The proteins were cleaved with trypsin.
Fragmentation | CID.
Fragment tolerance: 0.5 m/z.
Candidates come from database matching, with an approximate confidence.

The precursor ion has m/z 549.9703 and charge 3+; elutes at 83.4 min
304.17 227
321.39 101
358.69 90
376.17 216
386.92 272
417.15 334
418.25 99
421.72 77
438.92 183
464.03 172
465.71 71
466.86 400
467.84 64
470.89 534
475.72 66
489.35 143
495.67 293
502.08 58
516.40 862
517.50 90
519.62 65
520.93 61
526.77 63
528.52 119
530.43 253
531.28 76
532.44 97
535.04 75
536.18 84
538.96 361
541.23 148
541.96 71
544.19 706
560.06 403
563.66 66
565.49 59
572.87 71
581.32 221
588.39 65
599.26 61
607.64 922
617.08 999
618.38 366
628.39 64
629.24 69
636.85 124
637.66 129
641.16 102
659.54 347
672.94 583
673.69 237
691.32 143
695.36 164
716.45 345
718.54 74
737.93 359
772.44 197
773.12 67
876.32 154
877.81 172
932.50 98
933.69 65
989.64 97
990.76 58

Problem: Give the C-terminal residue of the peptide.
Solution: Residue: arginine (R).

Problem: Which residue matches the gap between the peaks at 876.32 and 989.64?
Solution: Between the peaks lies a gap of 113.32, matching leucine or isoleucine (L/I), for which the residue mass is 113.08.

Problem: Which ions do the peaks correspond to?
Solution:
mz,ion
304.17,y2 +ER
417.15,y3 +L
530.43,y4 +I
716.45,y6 +VS
358.69,y6²⁺
876.32,y7 +C[Carbamidomethyl]
438.92,y7²⁺
989.64,y8 +L
495.67,y8²⁺
581.32,y10²⁺ +TA
588.39,b3 +[TMT6plex]-EQT
659.54,b4 +A
772.44,b5 +L
932.50,b6 +C[Carbamidomethyl]
466.86,b6²⁺
516.40,b7²⁺ +V
560.06,b8²⁺ +S
672.94,b10²⁺ +IL
599.26,y5-H2O
607.64,b9-H2O²⁺
544.19,p-H2O³⁺
418.25,y3+i
531.28,y4+i
933.69,b6+i
990.76,y8+i

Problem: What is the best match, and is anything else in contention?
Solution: [TMT6plex]-EQTALC[Carbamidomethyl]VSILER
Confidence: 0.99
Alternatives: -

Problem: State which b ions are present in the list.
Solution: b3, b4, b5, b6, b7, b8 and b10.

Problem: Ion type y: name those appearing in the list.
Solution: y2, y3, y4, y6, y7, y8 and y10.

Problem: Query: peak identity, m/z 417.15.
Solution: The signal at m/z 417.15 is annotated y3: the last 3 residues (LER), charge 1+.